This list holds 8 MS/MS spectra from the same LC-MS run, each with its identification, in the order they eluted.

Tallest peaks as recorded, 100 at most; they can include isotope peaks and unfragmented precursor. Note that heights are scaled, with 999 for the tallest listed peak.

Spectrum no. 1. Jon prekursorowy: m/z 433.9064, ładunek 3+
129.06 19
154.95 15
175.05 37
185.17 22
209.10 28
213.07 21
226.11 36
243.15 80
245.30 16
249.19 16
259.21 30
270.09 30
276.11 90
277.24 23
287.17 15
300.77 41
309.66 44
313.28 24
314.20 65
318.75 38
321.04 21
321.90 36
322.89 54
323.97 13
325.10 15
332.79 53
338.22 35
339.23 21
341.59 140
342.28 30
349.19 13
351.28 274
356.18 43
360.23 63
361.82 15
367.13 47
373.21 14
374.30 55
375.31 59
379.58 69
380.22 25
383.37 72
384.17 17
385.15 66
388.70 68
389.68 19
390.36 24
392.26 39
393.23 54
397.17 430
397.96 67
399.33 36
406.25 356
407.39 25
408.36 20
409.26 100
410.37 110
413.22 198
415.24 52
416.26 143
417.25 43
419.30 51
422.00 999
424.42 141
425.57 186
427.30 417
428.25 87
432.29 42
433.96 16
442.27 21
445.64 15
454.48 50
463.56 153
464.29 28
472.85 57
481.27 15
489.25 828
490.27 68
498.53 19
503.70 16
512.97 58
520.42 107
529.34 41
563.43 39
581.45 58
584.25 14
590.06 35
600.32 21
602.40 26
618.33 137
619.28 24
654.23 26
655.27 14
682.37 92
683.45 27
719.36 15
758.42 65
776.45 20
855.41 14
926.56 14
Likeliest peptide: NKLAPGTEGGVTR (almost certain, 99%)
Intensity explained: 51%
Precursor neutral mass: 1298.697 Da
Interpreted peaks: y5 489.25, b8-H2O²⁺ 397.17, b4 427.30, b8²⁺ 406.25, y7-H2O²⁺ 351.28, b10²⁺ 463.56, b7²⁺ 341.59, y6 618.33, y11-H2O²⁺ 520.42, b4-H2O 409.26, b7 682.37, y2 276.11, b4 13C 428.25, b2 243.15, y5 13C 490.27, y8²⁺ 388.70, y7²⁺ 360.23, y3 375.31, y10²⁺ 472.85, y4-NH3 415.24, y6²⁺ 309.66, b3 356.18, y11²⁺ 529.34, y1 175.05, b2-NH3 226.11, b3-H2O 338.22, b7 13C 683.45, y6 13C 619.28, y8 776.45, y7 719.36

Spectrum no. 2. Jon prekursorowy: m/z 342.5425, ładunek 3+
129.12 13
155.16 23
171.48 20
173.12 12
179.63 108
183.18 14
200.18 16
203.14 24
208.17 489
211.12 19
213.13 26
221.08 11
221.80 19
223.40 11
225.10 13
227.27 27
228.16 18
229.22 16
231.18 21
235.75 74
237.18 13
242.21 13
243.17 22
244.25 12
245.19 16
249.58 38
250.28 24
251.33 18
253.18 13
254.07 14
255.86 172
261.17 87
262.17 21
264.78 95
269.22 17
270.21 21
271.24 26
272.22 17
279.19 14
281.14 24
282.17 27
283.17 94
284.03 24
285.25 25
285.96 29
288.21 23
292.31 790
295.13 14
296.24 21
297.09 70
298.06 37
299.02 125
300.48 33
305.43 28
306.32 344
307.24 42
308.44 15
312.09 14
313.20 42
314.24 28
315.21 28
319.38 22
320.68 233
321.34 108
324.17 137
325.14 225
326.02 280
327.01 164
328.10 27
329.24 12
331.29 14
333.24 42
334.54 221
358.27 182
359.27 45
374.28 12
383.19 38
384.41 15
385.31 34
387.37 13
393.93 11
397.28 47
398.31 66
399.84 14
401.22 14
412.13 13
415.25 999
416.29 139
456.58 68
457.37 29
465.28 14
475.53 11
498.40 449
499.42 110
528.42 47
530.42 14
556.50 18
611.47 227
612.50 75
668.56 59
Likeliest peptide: IRDLIGPGGK (almost certain, 98%)
Intensity explained: 47%
Precursor neutral mass: 1024.606 Da
Interpreted peaks: y5 415.25, y5²⁺ 208.17, b4 498.40, b5²⁺ 306.32, b5 611.47, y4 358.27, y5 13C 416.29, b4 13C 499.42, y7²⁺ 321.34, y4²⁺ 179.63, y6²⁺ 264.78, y3 261.17, b5 13C 612.50, b6 668.56, y6 528.42, y4 13C 359.27, b3 385.31, y3-H2O 243.17, b2 270.21

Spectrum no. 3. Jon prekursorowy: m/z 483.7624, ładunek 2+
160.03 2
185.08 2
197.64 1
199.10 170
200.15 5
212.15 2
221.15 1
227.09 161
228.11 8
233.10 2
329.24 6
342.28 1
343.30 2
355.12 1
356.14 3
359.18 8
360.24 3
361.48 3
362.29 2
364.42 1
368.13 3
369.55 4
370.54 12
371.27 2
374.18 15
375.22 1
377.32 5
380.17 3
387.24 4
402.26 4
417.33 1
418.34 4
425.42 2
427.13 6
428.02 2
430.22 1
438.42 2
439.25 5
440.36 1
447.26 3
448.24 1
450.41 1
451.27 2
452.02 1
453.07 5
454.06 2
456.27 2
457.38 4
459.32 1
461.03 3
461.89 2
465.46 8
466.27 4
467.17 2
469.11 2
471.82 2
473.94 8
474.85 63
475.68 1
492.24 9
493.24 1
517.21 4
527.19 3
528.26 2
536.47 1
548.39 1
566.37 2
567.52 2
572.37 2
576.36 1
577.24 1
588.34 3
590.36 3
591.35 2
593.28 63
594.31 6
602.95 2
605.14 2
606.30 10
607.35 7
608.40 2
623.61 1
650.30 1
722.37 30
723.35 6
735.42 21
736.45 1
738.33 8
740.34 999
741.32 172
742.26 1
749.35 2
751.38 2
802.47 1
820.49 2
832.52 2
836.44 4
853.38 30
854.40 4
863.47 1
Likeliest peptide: IIFTDTEK (highly likely, 95%)
Intensity explained: 85%
Precursor neutral mass: 965.510 Da
Interpreted peaks: y6 740.34, y6 13C 741.32, a2 199.10, b2 227.09, y5 593.28, precursor-H2O²⁺ 474.85, y7 853.38, y6-H2O 722.37, y6-H2O 13C 723.35, y5 13C 594.31, y7 13C 854.40

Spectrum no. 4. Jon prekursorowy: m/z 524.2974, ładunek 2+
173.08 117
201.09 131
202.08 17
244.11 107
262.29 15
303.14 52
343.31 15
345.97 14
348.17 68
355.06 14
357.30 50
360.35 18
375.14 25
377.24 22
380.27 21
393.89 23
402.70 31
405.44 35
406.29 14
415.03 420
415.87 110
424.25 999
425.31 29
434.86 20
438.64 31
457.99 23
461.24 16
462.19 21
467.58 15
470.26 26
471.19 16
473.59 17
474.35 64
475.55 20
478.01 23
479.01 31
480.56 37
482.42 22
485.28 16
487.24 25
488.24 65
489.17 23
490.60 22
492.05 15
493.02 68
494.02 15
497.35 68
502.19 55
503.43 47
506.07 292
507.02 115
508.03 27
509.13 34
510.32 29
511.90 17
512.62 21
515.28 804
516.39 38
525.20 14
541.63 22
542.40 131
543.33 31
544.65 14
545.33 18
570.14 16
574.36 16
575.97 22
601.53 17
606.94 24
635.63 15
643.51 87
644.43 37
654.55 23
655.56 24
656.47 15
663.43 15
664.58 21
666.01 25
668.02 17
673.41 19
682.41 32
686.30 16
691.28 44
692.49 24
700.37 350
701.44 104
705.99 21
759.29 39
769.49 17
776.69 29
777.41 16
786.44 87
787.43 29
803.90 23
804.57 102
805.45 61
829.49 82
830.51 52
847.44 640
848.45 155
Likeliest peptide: SLFGTGQLPK (almost certain, 99%)
Intensity explained: 61%
Precursor neutral mass: 1046.580 Da
Interpreted peaks: y8²⁺ 424.25, precursor-H2O²⁺ 515.28, y8 847.44, y7 700.37, y8 13C 848.45, b2 201.09, y5 542.40, a2 173.08, y2 244.11, y7 13C 701.44, b8 804.57, b8-H2O 786.44, y6 643.51, y8-H2O 829.49, b3 348.17, b5-H2O 488.24, b8 13C 805.45, y3 357.30, b7 691.28, y6 13C 644.43, y7-H2O 682.41, y5 13C 543.33, b5-H2O 13C 489.17, a4 377.24

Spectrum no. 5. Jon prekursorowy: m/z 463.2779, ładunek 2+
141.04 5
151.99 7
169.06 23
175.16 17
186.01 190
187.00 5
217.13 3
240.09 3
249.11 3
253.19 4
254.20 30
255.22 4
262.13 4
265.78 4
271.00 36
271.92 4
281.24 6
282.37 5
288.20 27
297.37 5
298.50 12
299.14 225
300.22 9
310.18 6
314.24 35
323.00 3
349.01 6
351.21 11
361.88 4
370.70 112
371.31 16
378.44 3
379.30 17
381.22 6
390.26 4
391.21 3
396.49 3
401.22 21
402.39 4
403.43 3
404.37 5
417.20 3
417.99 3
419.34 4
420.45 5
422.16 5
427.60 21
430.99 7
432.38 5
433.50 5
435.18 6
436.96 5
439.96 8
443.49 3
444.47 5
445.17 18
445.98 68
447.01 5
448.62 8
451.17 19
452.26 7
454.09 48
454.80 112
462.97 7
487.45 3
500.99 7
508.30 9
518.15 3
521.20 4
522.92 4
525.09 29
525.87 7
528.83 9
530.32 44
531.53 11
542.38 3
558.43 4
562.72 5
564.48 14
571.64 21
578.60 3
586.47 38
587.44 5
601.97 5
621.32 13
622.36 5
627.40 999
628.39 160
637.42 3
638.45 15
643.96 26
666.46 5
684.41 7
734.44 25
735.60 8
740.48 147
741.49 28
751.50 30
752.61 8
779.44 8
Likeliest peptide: ANLPEIIR (almost certain, 99%)
Intensity explained: 70%
Protein match: Alpha-amylase/alpha-mannosidase (GRAN_1832, A0A4Q0T6B5)
Precursor neutral mass: 924.541 Da
Interpreted peaks: y5 627.40, b3 299.14, b2 186.01, y5 13C 628.39, y6 740.48, y6²⁺ 370.70, y4 530.32, y5²⁺ 314.24, b7 751.50, y6 13C 741.49, y2 288.20, b7-NH3 734.44, b2-NH3 169.06, y3 401.22, b7 13C 752.61, b7-NH3 13C 735.60, y3 13C 402.39

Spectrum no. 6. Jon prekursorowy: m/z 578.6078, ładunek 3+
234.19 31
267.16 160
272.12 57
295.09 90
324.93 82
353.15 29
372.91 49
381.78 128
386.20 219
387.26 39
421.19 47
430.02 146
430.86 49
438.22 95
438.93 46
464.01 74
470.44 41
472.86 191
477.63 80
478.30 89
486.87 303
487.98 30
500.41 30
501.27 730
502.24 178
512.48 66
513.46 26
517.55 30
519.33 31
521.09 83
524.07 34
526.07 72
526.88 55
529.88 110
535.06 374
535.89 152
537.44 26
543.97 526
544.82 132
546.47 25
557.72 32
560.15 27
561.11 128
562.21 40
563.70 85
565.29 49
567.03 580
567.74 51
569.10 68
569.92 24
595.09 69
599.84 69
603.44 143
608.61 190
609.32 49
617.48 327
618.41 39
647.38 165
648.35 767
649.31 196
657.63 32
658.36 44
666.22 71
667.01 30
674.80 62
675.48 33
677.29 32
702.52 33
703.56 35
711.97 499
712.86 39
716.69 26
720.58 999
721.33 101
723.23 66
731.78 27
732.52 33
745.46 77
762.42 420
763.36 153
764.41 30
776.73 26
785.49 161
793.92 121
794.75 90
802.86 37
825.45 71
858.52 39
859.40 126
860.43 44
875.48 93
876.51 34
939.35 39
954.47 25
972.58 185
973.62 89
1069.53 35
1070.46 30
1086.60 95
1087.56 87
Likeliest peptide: FFSHQPDLNFDNPR (almost certain, 99%)
Intensity explained: 56%
Precursor neutral mass: 1732.802 Da
Interpreted peaks: y12²⁺ 720.58, y5 648.35, y4 501.27, b9²⁺ 543.97, y6 762.42, b10²⁺ 617.48, b8²⁺ 486.87, y3 386.20, y5 13C 649.31, y10²⁺ or b10-H2O²⁺ 608.61, b8 972.58, y4 13C 502.24, b5 647.38, a2 267.16, y6 13C 763.36, y6²⁺ 381.78, b7 859.40, y13²⁺ 793.92, y13³⁺ 529.88, b9 1086.60, y7²⁺ 438.22, y7 875.48, b2 295.09, b8 13C 973.62, b11²⁺ 674.80, y2 272.12, b7 13C 860.43, y3 13C 387.26, y7 13C 876.51, b4 519.33, b8-H2O 954.47

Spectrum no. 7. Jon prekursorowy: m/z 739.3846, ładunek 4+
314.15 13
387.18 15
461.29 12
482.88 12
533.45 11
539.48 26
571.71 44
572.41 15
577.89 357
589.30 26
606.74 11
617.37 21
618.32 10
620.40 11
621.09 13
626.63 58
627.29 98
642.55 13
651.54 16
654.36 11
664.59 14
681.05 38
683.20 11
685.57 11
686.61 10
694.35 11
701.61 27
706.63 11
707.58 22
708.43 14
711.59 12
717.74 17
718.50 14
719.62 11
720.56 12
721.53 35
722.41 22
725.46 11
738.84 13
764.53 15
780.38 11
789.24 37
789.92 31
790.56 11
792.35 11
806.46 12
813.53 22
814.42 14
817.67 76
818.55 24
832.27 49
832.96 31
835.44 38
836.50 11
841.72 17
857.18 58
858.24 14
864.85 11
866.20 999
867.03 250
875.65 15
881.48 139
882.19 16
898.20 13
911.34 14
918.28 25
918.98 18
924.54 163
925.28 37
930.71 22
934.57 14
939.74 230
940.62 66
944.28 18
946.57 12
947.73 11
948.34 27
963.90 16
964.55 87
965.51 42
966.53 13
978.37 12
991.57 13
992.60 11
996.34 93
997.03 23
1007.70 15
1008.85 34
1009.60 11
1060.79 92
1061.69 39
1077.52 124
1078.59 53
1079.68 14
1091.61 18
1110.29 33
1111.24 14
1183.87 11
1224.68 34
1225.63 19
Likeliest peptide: IAEFGAFVEIFPGTDGLLHVSEIAEHR (almost certain, 98%)
Intensity explained: 55%
Precursor neutral mass: 2953.509 Da
Interpreted peaks: y16²⁺ 866.20, y16³⁺ 577.89, b18²⁺ or y17²⁺ 939.74, y25³⁺ 924.54, y24³⁺ 881.48, y9 or b10 1077.52, y18²⁺ 996.34, y19²⁺ 1060.79, b9 964.55, b9 13C 965.51, b8 835.44, b11 1224.68, y20²⁺ 1110.29, b6 589.30, b11 13C 1225.63, b8 13C 836.50

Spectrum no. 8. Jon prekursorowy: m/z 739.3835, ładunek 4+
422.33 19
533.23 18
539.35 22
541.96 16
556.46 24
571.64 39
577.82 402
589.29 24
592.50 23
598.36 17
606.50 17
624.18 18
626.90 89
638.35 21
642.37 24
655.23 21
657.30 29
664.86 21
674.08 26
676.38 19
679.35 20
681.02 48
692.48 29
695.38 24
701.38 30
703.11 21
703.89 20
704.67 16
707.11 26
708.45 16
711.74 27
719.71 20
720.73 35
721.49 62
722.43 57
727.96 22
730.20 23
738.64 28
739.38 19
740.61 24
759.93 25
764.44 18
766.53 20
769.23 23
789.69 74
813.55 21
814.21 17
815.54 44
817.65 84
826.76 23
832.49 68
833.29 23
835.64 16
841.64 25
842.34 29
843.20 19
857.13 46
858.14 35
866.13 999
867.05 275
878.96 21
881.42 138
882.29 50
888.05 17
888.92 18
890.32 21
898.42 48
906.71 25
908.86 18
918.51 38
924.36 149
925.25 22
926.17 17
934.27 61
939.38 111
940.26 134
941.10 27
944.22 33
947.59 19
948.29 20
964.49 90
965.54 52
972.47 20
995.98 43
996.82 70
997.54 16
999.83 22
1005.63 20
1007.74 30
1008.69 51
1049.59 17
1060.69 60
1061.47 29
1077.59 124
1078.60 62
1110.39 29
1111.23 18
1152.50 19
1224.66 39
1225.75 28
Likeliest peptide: IAEFGAFVEIFPGTDGLLHVSEIAEHR (almost certain, 98%)
Intensity explained: 45%
Precursor neutral mass: 2953.505 Da
Interpreted peaks: y16²⁺ 866.13, y16³⁺ 577.82, y25³⁺ 924.36, y24³⁺ 881.42, y9 or b10 1077.59, y17²⁺ or b18²⁺ 939.38, b9 964.49, y17³⁺ 626.90, y15²⁺ or b16-H2O²⁺ 817.65, b9 13C 965.54, b11 1224.66, b11 13C 1225.75, b6 589.29

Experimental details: The specimen is from Granulicella sp. Sample conditions: strain: 5B5; genome: CP046444; material: cells (cytosolic protein extract); time: day 4 of growth; medium: PSYL5 medium. The protein sample was treated with trypsin for digestion. Instrument used: LTQ Orbitrap Velos. Fragmentation used: CID. Fragment m/z values are accurate only to about 0.5.